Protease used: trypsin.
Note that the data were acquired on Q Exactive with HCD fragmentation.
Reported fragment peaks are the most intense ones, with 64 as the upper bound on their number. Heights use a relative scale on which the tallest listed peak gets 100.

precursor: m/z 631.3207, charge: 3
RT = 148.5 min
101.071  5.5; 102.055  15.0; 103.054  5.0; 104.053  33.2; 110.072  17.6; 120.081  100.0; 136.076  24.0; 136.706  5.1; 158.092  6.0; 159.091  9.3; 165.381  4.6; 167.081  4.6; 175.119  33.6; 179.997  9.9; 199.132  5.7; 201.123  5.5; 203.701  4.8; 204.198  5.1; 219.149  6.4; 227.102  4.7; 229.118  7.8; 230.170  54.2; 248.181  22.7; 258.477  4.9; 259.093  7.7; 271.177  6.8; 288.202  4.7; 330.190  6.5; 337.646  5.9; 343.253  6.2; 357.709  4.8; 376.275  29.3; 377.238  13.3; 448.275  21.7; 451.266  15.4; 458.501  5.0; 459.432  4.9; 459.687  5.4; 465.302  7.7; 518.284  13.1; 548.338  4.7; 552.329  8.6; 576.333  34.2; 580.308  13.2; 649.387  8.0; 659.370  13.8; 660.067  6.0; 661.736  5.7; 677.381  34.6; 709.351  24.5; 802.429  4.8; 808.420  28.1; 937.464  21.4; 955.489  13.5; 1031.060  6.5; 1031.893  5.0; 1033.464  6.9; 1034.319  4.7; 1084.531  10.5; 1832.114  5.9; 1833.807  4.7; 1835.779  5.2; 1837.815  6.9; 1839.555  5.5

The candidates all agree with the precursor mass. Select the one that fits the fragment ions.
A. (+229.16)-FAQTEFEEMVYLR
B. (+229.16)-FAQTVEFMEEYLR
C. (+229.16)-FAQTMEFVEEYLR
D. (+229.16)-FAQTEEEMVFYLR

C - (+229.16)-FAQTMEFVEEYLR. How many b and y ions match? 7 for A, 9 for B, 13 for C and 7 for D.

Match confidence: almost certain
Interpreted peaks:
Imm-Q	101.07
Imm-E	102.06
Imm-M	104.05
Imm-F	120.08
Imm-Y	136.08
y(1)-NH3	158.09
y(1)	175.12
int. VE-CO	201.12
int. VE	229.12
tag ion	230.17
int. EE	259.09
y(2)-NH3	271.18
y(2)	288.20
b(1)	377.24
b(2)	448.28
y(3)	451.27
a(3)	548.34
b(3)	576.33
y(4)	580.31
a(4)	649.39
b(4)-H2O	659.37
b(4)	677.38
y(5)	709.35
b(5)	808.42
b(6)	937.46
y(7)	955.49
b(7)	1084.53